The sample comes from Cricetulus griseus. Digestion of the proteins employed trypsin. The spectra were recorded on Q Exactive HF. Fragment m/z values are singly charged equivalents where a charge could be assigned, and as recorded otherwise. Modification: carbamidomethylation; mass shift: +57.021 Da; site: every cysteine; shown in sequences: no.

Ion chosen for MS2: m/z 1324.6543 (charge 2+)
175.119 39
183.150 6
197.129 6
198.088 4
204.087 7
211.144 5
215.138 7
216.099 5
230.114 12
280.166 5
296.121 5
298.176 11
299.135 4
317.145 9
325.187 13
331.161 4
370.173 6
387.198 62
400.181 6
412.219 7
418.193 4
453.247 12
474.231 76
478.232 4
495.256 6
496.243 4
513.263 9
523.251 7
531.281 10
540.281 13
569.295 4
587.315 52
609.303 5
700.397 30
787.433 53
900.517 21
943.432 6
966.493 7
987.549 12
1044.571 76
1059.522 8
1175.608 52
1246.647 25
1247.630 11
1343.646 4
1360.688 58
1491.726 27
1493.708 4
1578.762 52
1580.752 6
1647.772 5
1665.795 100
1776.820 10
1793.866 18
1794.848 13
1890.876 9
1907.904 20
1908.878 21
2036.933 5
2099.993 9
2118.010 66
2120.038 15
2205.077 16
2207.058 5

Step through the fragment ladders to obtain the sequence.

The precursor is at m/z 1324.6543, its charge is 2+, and its neutral mass is 2647.294 Da.

The y ladder begins at 19.018 (water plus a proton) and is read from the C-terminus:
y1 175.119: +156.101 = R
y3 387.198: +212.079 = a gap that may be D + P (this step gives no order)
y4 474.231: +87.033 = S
y5 587.315: +113.084 = L/I
y6 700.397: +113.082 = L/I
y7 787.433: +87.036 = S
y8 900.517: +113.084 = L/I
y9 987.549: +87.032 = S
y10 1044.571: +57.022 = G
y11 1175.608: +131.037 = M
y12 1246.647: +71.039 = A
y13 1360.688: +114.041 = N
y14 1491.726: +131.038 = M
y15 1578.762: +87.036 = S
y16 1665.795: +87.033 = S
y17 1793.866: +128.071 = Q
y18 1907.904: +114.038 = N
y? 2205.077: +297.173 = a gap of unknown composition
What is left from the last y ion to MH+: 443.22 = a gap of unknown composition

b ladder as read from the N-terminus, with a proton (1.007) as the base:
b2 215.138: +214.131 = a gap that may be L/I + T (this step gives no order)
b? 531.281: +316.143 = a gap that may be C(+57.02) + R (this step gives no order)

Joining the ladders at b 215.138 and y 2205.077: 229.09 = a gap that may be Q + T (this step gives no order)
Joining the ladders at b 531.281 and y 2205.077: 87.05 = S
Joining the ladders at b 531.281 and y 1907.904: 210.12 = a gap that may be L/I + P (this step gives no order)

That gives <gap 214.131><gap 229.09>S<gap 210.12>NQSSMNAMGSLSLLS<gap 212.079>R; these steps do not settle the rest. Any L could be I.

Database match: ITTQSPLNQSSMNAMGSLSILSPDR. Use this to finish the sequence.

214.131 Da is IT, whose residues add up to 214.132.
229.09 Da is TQ, whose residues add up to 229.106.
210.12 Da is PL, whose residues add up to 210.137.
212.079 Da is PD, whose residues add up to 212.080.
Calculated mass 2647.295 Da; observed 2647.294 Da.

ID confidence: 0.99
Ions assigned: [(175.119, "y1"), (387.198, "y3"), (474.231, "y4"), (587.315, "y5"), (700.397, "y6"), (787.433, "y7"), (900.517, "y8"), (987.549, "y9"), (1044.571, "y10"), (1175.608, "y11"), (1246.647, "y12"), (1360.688, "y13"), (1491.726, "y14"), (1578.762, "y15"), (1665.795, "y16"), (1793.866, "y17"), (1907.904, "y18"), (1059.522, "y20++"), (2205.077, "y21"), (215.138, "b2"), (531.281, "b5"), (370.173, "y3-NH3"), (1647.772, "y16-H2O"), (1776.820, "y17-NH3"), (1890.876, "y18-NH3"), (197.129, "b2-H2O"), (298.176, "b3-H2O"), (513.263, "b5-H2O"), (966.493, "b9-NH3"), (183.150, "internal PL-CO"), (198.088, "internal QS-H2O"), (211.144, "internal PL"), (216.099, "internal QS"), (230.114, "internal TQ"), (299.135, "internal TQS-H2O"), (317.145, "internal TQS"), (325.187, "internal PLN"), (331.161, "internal TTQ"), (412.219, "internal SPLN"), (418.193, "internal TTQS"), (453.247, "internal PLNQ"), (540.281, "internal PLNQS")]